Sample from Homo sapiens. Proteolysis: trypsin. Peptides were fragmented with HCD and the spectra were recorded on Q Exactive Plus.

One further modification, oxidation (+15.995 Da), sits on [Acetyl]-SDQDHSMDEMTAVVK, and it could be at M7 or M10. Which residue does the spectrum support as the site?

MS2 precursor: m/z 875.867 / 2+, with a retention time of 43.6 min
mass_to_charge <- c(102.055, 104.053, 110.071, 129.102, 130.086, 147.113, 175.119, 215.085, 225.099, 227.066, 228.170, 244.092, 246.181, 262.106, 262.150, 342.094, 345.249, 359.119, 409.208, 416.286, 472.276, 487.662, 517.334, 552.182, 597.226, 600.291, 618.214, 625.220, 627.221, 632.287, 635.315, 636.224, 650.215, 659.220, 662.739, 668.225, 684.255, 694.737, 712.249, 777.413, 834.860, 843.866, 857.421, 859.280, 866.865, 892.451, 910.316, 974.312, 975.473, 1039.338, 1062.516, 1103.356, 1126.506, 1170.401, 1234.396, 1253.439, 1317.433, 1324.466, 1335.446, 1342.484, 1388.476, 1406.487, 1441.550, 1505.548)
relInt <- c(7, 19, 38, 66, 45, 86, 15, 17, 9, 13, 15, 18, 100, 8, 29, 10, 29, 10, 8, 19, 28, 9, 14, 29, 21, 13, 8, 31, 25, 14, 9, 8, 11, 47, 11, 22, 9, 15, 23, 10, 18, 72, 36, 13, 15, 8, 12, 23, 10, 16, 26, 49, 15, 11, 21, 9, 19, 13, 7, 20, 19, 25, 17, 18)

The ion evidence from b9^2+ at 552.182, b8 at 974.312 and b9 at 1103.356 matches a modified M7 and not a modification on M10. M7 bears the modification, and the peptide is [Acetyl]-SDQDHSM[Oxidation]DEMTAVVK.

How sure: very high
Marked peaks: 147.11 y1, 246.18 y2, 345.25 y3, 416.29 y4, 517.33 y5, 777.41 y7, 892.45 y8, 1126.51 y10, 632.29 y11^2+, 625.22 b5, 712.25 b6, 859.28 b7, 974.31 b8, 487.66 b8^2+, 1103.36 b9, 552.18 b9^2+, 1234.40 b10, 1335.45 b11, 668.23 b11^2+, 1406.49 b12, 1505.55 b13, 129.10 y1-H2O, 130.09 y1-NH3, 228.17 y2-H2O, 1062.52 y10-CH4SO, 600.29 y11-CH4SO^2+, 227.07 b2-H2O, 910.32 b8-CH4SO, 1170.40 b10-CH4SO, 1317.43 b11-H2O, 659.22 b11-H2O^2+, 1342.48 b12-CH4SO, 1388.48 b12-H2O, 694.74 b12-H2O^2+, 1441.55 b13-CH4SO, 102.06 a1, 597.23 a5, 684.26 a6, 843.87 parent-CH4SO^2+, 866.87 parent-H2O^2+, 225.10 int. HS, 244.09 int. DQ, 359.12 int. DQD, 104.05 imm M, 110.07 imm H